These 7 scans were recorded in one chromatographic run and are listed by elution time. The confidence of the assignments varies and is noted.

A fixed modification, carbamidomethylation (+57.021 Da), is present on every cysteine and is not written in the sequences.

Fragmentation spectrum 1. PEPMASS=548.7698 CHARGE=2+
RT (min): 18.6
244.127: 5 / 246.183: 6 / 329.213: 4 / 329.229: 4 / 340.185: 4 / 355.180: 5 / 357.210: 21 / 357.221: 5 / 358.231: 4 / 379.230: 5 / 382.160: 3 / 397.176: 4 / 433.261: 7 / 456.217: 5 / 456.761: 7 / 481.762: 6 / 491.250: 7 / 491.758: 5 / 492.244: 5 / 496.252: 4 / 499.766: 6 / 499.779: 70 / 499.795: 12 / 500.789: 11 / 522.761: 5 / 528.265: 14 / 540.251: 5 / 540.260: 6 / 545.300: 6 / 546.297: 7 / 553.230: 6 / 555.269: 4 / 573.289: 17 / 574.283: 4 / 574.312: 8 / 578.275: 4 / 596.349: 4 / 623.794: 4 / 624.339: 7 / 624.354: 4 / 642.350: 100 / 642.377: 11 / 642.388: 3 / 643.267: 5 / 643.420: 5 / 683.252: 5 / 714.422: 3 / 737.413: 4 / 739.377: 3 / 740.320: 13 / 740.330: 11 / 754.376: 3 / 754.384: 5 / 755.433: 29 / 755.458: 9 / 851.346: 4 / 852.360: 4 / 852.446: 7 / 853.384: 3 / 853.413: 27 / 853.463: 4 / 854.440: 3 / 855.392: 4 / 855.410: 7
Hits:
#1 DKLPS(ph)TEVK (fairly confident, 85%)
#2 DKLPST(ph)EVK (doubtful, 10%)
Too few site-determining ions to place the modification firmly.
Fragment ions, taking the likeliest candidate: 246.183 [y2]; 643.267 [y5]; 740.320 [y6]; 853.413 [y7]; 491.250 [y8^2]; 244.127 [b2]; 357.210 [b3]; 851.346 [b7]; 545.300 [y5-98]; 642.350 [y6-98]; 755.433 [y7-98]; 340.185 [b3-17]; 624.339 [b6-98]; 852.446 [b8-98]; 329.213 [a3]; 499.779 [precursor-98^2]; 540.251 [precursor-17^2]

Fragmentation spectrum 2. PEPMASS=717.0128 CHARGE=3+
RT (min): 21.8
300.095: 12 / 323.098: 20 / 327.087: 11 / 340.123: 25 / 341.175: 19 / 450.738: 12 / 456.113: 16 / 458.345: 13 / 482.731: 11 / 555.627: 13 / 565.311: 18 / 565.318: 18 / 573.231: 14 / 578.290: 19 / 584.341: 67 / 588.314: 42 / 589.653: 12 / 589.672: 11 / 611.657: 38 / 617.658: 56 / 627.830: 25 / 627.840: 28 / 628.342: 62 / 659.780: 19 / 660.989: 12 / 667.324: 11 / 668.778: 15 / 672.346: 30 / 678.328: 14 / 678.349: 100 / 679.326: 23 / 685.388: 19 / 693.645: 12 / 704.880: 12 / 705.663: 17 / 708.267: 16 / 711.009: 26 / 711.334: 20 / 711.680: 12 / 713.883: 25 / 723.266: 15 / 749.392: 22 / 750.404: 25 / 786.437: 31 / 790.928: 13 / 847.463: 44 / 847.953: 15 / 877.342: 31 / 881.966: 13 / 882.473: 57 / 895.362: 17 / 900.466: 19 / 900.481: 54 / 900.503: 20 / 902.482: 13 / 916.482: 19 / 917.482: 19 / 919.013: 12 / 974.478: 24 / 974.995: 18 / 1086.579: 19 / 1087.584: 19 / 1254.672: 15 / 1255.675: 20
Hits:
#1 NSSS(ph)PVAATPASVNTTPDKPK (fairly confident, 90%)
Fragment ions: 584.341 [y5]; 685.388 [y6]; 786.437 [y7]; 900.481 [y8]; 450.738 [y8^2]; 1086.579 [y10]; 1254.672 [y12]; 627.840 [y12^2]; 713.883 [y14^2]; 749.392 [y15^2]; 847.463 [y17^2]; 974.478 [y19^2]; 456.113 [b4]; 723.266 [b7]; 895.362 [b9]; 882.473 [y8-18]; 704.880 [y14-18^2]; 881.966 [y18-98^2]; 877.342 [b9-18]; 711.009 [precursor-18^3]; 711.334 [precursor-17^3]; 1087.584 [y10+i]; 1255.675 [y12+i]

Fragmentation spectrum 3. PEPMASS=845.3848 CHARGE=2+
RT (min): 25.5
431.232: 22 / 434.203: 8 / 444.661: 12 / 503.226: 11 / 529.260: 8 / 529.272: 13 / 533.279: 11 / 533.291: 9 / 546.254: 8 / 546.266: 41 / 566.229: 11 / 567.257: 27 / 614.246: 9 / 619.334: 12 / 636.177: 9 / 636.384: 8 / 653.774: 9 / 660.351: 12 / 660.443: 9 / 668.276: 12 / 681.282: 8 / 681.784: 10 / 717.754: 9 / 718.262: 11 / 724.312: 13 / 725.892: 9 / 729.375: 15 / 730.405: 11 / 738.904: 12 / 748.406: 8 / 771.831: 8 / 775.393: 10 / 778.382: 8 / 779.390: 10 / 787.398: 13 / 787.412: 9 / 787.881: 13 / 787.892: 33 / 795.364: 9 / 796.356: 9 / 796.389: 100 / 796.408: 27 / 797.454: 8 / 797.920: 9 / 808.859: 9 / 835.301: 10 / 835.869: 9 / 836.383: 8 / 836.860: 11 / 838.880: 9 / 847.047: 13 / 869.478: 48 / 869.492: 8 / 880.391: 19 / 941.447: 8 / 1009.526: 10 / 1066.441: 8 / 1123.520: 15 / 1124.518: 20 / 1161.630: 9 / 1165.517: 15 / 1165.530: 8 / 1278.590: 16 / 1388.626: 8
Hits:
#1 KTS(ph)AVSS(ph)PLLDQQR (tentative, 45%)
#2 KTS(ph)AVS(ph)SPLLDQQR (doubtful, 20%)
#3 KT(ph)SAVSS(ph)PLLDQQR (doubtful, 15%)
#4 KT(ph)SAVS(ph)SPLLDQQR (doubtful, 10%)
Too few site-determining ions to place the modification firmly.
Fragment ions, taking the likeliest candidate: 546.266 [y4]; 869.492 [y7]; 1123.520 [y9]; 567.257 [b5]; 836.383 [precursor-18^2]; 1124.518 [y9+i]

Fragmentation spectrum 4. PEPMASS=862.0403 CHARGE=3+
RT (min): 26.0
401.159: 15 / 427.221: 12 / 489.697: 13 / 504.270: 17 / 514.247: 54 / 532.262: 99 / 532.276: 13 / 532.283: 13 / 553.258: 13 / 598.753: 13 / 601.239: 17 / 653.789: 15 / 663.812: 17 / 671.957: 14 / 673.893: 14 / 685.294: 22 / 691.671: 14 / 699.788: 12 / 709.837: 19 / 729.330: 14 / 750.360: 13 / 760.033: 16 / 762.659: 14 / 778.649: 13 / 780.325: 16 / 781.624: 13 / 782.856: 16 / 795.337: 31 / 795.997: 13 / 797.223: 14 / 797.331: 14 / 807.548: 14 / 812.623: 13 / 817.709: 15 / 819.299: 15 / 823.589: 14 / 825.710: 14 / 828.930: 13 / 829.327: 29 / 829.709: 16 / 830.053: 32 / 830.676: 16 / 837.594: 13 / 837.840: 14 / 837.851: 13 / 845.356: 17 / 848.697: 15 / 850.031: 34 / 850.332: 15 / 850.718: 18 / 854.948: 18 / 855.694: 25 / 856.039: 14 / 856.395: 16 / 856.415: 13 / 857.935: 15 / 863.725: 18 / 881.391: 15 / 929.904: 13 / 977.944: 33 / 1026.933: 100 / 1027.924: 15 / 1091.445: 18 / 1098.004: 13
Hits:
#1 LSTTEPSDDDTVSLHS(ph)QVSESNR (doubtful, 25%)
#2 LSTTEPSDDDTVSLHSQVS(ph)ESNR (doubtful, 20%)
#3 LSTTEPSDDDTVS(ph)LHSQVSESNR (doubtful, 10%)
#4 LSTTEPSDDDTVSLHSQVSES(ph)NR (doubtful, 5%)
Too few site-determining ions to place the modification firmly.
Fragment ions, taking the likeliest candidate: 1026.933 [y18^2]; 1091.445 [y19^2]; 795.337 [y21^3]; 532.262 [b5]; 977.944 [y18-98^2]; 514.247 [b5-18]; 504.270 [a5]; 856.039 [precursor-18^3]

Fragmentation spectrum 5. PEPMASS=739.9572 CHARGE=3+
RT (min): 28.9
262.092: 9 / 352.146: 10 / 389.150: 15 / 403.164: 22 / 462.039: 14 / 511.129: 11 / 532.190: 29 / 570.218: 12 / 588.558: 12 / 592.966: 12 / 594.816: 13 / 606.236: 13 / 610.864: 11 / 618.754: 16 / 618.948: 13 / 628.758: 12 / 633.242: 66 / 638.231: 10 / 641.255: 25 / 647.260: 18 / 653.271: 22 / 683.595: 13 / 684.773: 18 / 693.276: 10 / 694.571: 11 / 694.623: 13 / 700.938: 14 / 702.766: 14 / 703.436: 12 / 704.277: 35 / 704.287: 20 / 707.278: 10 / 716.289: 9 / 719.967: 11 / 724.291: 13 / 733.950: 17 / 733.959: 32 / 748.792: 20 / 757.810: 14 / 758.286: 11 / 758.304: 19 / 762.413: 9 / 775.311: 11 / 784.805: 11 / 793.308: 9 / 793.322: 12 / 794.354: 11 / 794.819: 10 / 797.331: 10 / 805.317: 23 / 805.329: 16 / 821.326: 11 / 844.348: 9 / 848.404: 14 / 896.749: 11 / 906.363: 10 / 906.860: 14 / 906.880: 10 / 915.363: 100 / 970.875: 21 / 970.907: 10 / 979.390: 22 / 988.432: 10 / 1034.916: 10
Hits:
#1 MEQPFYHDDSYTATGY(ph)GR (fairly confident, 90%)
Fragment ions: 532.190 [y4]; 633.242 [y5]; 704.277 [y6]; 805.329 [y7]; 403.164 [y7^2]; 793.308 [y13^2]; 915.363 [y15^2]; 979.390 [y16^2]; 389.150 [b3]; 707.278 [b11^2]; 757.810 [b12^2]; 793.322 [b13^2]; 702.766 [y12-18^2]; 906.363 [y15-18^2]; 906.860 [y15-17^2]; 970.875 [y16-17^2]; 1034.916 [y17-18^2]; 748.792 [b12-18^2]; 784.805 [b13-17^2]; 733.950 [precursor-18^3]; 775.311 [internal PFYHDD]

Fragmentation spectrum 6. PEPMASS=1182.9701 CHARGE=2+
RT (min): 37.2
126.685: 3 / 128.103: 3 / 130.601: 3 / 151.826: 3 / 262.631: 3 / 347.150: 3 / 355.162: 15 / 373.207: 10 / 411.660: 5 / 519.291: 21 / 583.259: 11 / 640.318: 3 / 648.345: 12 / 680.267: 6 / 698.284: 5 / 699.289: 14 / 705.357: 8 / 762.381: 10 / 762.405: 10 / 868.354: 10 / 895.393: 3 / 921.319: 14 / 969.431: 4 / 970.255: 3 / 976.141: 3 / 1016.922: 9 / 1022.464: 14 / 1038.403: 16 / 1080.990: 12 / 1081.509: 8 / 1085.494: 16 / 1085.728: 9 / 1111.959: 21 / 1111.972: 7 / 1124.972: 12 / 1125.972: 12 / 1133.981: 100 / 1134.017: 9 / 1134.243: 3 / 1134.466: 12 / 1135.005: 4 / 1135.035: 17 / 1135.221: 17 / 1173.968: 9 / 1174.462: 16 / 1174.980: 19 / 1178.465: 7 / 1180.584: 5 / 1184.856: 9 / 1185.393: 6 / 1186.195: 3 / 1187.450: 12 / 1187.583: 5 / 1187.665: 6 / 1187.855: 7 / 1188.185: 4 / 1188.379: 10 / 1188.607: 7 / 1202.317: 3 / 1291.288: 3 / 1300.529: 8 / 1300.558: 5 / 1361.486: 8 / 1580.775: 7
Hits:
#1 (pyro)-QDKPMDTS(ph)VLS(ph)EEGGEPFQK (leaning, 80%)
#2 (pyro)-QDKPMDT(ph)SVLS(ph)EEGGEPFQK (doubtful, 20%)
Too few site-determining ions to place the modification firmly.
Fragment ions, taking the likeliest candidate: 519.291 [y4]; 648.345 [y5]; 705.357 [y6]; 762.381 [y7]; 1187.450 [y10]; 1300.558 [y11]; 355.162 [b3]; 583.259 [b5]; 698.284 [b6]; 1178.465 [b10]; 680.267 [b6-18]; 868.354 [b8-98]; 1133.981 [precursor-98^2]; 1173.968 [precursor-18^2]; 1174.462 [precursor-17^2]

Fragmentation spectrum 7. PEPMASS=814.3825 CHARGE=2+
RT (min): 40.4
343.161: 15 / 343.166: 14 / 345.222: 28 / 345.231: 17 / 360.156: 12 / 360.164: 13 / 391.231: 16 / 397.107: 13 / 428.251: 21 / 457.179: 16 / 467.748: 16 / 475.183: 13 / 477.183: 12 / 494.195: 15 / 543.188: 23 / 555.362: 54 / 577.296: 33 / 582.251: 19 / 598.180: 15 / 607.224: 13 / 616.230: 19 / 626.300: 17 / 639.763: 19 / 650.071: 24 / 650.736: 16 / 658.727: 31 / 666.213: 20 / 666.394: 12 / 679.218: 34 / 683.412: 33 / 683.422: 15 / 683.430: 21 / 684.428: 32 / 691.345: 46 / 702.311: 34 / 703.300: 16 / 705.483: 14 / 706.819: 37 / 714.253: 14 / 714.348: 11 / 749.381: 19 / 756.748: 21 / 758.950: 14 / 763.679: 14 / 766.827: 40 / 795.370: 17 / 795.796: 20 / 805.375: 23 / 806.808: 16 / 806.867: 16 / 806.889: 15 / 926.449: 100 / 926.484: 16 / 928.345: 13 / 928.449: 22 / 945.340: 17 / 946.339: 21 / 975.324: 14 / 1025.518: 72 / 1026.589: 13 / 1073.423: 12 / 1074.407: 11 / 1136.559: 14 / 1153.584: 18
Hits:
#1 DMLDQVY(ph)QPLAVR (confident, 99%)
Fragment ions: 345.222 [y3]; 555.362 [y5]; 683.422 [y6]; 926.449 [y7]; 1025.518 [y8]; 1153.584 [y9]; 577.296 [y9^2]; 691.345 [y11^2]; 360.156 [b3]; 475.183 [b4]; 702.311 [b6]; 945.340 [b7]; 666.394 [y6-17]; 1136.559 [y9-17]; 626.300 [y10-17^2]; 457.179 [b4-18]; 805.375 [precursor-18^2]; 343.161 [internal DQV]

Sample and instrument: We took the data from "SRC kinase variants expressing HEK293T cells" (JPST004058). The sample comes from Homo sapiens. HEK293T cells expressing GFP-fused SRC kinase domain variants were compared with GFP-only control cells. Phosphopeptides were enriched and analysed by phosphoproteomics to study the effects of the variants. The digesting enzyme was trypsin.